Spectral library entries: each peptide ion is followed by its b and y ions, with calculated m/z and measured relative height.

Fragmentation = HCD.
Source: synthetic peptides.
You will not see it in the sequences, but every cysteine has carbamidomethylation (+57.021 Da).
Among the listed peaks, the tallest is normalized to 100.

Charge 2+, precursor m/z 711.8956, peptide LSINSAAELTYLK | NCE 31
147.113	48	y1
201.123	17	b2
260.197	30	y2
314.207	28	b3
423.260	37	y3
428.250	7	b4
515.282	9	b5
524.308	46	y4
555.295	4	y10^2
637.392	41	y5
766.435	46	y6
837.472	100	y7
908.509	78	y8
995.541	78	y9
1109.584	52	y10
1309.700	17	y12

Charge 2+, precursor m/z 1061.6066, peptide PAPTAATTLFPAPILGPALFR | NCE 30
169.097	9	b2
175.119	3	y1
266.150	2	b3
322.187	2	y2
367.198	8	b4
438.235	8	b5
509.272	13	b6
603.361	2	y5
610.320	5	b7
660.383	7	y6
711.367	4	b8
773.467	4	y7
824.451	4	b9
971.520	3	b10
977.562	2	y19^2
983.604	13	y9
1054.641	5	y10
1151.693	100	y11
1298.762	40	y12
1411.846	15	y13
1512.894	11	y14
1613.941	10	y15
1684.979	5	y16
1756.016	2	y17

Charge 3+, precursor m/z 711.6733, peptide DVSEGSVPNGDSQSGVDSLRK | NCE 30
215.103	14	b2
302.135	4	b3
503.330	5	y4
575.231	2	b6
618.357	2	y5
624.813	2	y12^2
681.834	4	y13^2
730.360	100	y14^2
774.447	2	y7
779.895	9	y15^2
823.411	5	y16^2
851.921	28	y17^2
861.479	3	y8
916.443	7	y18^2
959.959	24	y19^2
1076.569	5	y10
1248.618	2	y12
1362.661	1	y13
1459.714	9	y14

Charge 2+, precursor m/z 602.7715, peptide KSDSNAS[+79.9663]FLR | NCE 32
175.119	100	y1
216.134	34	b2
288.203	21	y2
331.161	42	b3
435.271	32	y3
1076.441	39	y9